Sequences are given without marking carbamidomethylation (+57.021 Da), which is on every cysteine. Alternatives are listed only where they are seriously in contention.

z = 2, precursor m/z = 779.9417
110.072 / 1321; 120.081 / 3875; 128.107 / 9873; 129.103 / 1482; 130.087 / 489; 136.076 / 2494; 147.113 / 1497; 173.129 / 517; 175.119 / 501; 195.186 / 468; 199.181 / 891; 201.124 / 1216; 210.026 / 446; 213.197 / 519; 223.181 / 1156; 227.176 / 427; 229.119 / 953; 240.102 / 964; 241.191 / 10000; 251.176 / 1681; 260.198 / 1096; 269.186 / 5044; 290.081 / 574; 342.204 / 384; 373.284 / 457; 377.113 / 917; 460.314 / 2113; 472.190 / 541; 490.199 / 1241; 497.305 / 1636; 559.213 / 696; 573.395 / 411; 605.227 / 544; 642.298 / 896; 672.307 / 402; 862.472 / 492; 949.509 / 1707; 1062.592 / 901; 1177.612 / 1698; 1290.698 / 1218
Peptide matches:
1. [Acetyl]-LLLDLSCEISLLK: secure, 99%
Modified residues: acetylation on the N-terminus
Theoretical neutral mass: 1557.8688 Da
Backbone bonds with an ion: 10 of 12
Organism: Homo sapiens
Observed mass: 1557.869 Da
Fragment assignments: 241.191 [a2]; 128.107 [a1]; 269.186 [b2]; 460.314 [y4]; 949.509 [y8]; 1177.612 [y10]; 251.176 [b2-18]; 497.305 [b4]; 147.113 [y1]; 129.103 [y1-18]; 490.199 [internal LSCE]; 1290.698 [y11]; 201.124 [internal LS]; 260.198 [y2]; 229.119 [internal LD]; 377.113 [internal SCE]; 1062.592 [y9]; 199.181 [internal LL-28]; 290.081 [internal CE]; 173.129 [internal LS-28]; 862.472 [y7]; 130.087 [y1-17]; 373.284 [y3]; 227.176 [internal LL]; 573.395 [y5]; 342.204 [internal LLD]

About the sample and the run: Taxonomy: Homo sapiens. Conditions of this sample: material: ejaculated spermatozoa. The sample was digested using trypsin. MS2 fragmentation method: HCD.